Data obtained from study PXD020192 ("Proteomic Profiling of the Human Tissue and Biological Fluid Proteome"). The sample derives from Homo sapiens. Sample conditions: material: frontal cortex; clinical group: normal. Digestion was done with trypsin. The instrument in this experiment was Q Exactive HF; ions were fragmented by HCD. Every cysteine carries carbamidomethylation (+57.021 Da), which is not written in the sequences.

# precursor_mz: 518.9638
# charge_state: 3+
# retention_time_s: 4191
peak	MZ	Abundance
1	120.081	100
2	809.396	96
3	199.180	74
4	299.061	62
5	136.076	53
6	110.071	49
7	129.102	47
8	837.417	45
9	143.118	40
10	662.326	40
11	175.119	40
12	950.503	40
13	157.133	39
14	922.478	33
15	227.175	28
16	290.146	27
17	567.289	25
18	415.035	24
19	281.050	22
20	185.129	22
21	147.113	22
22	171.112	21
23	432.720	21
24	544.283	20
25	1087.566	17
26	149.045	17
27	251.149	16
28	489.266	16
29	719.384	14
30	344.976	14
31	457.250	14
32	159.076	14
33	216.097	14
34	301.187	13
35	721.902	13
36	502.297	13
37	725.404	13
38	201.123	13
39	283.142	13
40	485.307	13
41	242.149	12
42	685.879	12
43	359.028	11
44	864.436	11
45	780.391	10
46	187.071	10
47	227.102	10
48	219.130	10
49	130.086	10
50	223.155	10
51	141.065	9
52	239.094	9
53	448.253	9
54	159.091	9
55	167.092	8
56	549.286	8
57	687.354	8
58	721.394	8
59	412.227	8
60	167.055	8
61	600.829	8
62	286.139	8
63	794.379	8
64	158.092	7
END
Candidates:
1) LAGILHLGNVGFTSR - 0.99
Mods: none
Chemical formula: C70H115N21O19
Intensity explained: 33%
Bonds covered: 10 of 14
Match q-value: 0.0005
Neutral mass: 1553.870 Da
Cleavage: one end was not made by the enzyme
Residues whose order the peaks leave open: N9-V10, G11-S14
Identified fragments:
110.071 → imm(H)
120.081 → imm(F)
157.133 → a2
158.092 → y1-NH3
175.119 → y1
185.129 → b2
242.149 → b3
544.283 → y10++
549.286 → y5-H2O
567.289 → y5
600.829 → y11++
685.879 → y13++
721.394 → y14++
721.902 → y14++ M+1
780.391 → y7
837.417 → y8
950.503 → y9
1087.566 → y10